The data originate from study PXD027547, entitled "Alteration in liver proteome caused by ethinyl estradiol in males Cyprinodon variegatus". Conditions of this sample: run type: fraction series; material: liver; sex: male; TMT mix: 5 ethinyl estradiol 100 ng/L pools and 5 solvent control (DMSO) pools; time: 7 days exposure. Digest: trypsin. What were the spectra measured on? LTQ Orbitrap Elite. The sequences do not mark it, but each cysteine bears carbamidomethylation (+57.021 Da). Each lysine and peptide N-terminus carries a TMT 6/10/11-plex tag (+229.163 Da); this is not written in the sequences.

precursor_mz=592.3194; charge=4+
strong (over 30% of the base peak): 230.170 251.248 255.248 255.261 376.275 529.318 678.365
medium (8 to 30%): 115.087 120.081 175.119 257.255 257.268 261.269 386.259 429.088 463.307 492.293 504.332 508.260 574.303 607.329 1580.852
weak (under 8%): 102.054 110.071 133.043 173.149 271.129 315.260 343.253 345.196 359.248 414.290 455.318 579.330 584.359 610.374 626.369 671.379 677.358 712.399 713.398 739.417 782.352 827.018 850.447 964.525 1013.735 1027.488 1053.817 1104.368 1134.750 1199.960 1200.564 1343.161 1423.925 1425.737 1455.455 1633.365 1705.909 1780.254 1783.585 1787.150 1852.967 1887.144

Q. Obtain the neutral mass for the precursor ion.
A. That works out to 2365.248 Da: (m/z − 1.00728) × 4.

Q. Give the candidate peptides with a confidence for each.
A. LADPCPKEEEEFSK, 0.99

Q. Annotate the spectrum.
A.
* 376.275 = y(1)
* 463.307 = y(2)
* 610.374 = y(3)
* 739.417 = y(4)
* 1580.852 = y(9)
* 343.253 = b(1)
* 414.290 = b(2)
* 529.318 = b(3)
* 626.369 = b(4)
* 359.248 = y(1)-NH3
* 850.447 = y(5)-H2O
* 315.260 = a(1)
* 584.359 = int. PKE
* 712.399 = int. PCPK
* 713.398 = int. PKEE
* 102.054 = E immonium
* 120.081 = F immonium
* 133.043 = C(cam) immonium
* 230.170 = cleaved tag

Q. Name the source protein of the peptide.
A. Liver carboxylesterase 2-like (A0A3Q2CHP4), residues 1007 to 1020 (shared; other genes: 5).